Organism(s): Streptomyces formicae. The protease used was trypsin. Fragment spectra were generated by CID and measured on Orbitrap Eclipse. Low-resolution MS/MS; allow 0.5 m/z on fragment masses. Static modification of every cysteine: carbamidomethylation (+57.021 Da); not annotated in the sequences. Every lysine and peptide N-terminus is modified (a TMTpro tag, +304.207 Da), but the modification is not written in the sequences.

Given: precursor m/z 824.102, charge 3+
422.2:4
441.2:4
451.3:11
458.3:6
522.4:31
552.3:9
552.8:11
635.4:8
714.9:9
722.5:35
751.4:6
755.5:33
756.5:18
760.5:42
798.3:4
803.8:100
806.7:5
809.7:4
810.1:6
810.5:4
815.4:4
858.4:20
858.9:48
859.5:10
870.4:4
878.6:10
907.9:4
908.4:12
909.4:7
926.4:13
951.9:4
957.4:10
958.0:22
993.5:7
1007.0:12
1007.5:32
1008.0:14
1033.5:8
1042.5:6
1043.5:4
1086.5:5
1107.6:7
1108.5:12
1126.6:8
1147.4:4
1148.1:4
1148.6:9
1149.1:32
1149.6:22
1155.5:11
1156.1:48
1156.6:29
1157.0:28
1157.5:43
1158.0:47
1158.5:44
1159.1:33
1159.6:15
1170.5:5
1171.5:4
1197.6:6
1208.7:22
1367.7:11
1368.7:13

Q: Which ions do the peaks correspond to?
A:
458.3  y4
755.5  y7 +VVV
1042.5  y10 +TAD
1367.7  y13 +PVE
1033.5  y19++
552.8  b7++
714.9  b10++ +PVE
858.9  b13++ +TAD
908.4  b14++ +V
958.0  b15++ +V
1007.5  b16++ +V
1149.1  b19++ +PAD
441.2  y4-NH3
1086.5  b7-NH3
756.5  y7 isotope
1043.5  y10 isotope

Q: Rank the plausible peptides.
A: TYYASGRPVETADVVVPADR
Probability correct: 99%

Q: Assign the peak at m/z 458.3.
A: At m/z 458.3: y4, corresponding to the last 4 residues (PADR), charge 1+.

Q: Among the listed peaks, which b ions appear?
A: b7, b10, b13, b14, b15, b16 and b19.

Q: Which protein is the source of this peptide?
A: Transcriptional regulator, GntR family (KY5_5188, A0A291QFB4), residues 222 to 241.